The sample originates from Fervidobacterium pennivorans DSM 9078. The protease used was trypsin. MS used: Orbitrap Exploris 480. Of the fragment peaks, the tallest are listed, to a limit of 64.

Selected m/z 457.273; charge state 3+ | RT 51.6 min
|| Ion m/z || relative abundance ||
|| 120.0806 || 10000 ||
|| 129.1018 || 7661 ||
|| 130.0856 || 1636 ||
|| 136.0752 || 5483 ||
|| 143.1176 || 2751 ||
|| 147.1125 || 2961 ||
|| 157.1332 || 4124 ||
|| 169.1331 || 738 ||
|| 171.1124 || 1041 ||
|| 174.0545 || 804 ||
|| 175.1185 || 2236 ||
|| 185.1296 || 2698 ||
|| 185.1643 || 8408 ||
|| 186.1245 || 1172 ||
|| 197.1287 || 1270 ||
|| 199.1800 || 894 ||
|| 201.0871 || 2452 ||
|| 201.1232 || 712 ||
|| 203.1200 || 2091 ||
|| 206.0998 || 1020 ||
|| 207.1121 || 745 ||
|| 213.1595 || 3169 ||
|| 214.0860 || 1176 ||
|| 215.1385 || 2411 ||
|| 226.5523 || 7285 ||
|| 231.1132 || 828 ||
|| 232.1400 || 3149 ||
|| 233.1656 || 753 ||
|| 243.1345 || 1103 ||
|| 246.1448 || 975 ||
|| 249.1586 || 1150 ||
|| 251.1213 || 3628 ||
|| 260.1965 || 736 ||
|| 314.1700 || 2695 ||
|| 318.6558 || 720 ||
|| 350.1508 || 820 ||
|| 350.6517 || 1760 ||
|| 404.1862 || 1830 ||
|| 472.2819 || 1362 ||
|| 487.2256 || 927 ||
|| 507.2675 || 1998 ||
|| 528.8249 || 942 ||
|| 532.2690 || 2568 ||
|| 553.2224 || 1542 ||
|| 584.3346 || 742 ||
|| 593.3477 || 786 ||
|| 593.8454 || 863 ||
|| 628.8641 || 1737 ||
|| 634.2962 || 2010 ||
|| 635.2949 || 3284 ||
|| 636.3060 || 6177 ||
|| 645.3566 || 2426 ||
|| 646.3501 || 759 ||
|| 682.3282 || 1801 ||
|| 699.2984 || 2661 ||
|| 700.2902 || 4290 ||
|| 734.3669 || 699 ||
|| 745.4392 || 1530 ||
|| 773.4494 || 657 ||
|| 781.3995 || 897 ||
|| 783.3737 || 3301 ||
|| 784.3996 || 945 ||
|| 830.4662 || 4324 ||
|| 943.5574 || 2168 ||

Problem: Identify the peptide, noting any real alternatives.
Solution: IAEILGKIGEQAK
Match probability: 99%

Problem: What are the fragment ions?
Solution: y1 (147.11); y5 (532.27); y6 (645.36); y7 (773.45); y8 (830.47); y9 (943.56); y9++ (472.28); y10++ (528.82); y11++ (593.35); y12++ (628.86); b2 (185.13); b3 (314.17); y1-H2O (129.10); y1-NH3 (130.09); y2-NH3 (201.12); y11-H2O++ (584.33); a2 (157.13); y11++ isotope (593.85)

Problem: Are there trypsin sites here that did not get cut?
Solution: Yes, 1; the enzyme did not cut after K7.

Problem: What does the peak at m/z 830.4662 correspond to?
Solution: You are looking at y8 at m/z 830.4662, which corresponds to the last 8 residues (GKIGEQAK), charge 1+.

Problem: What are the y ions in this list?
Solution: y1, y5, y6, y7, y8, y9, y10, y11 and y12.

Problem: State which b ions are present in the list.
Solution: b2 and b3.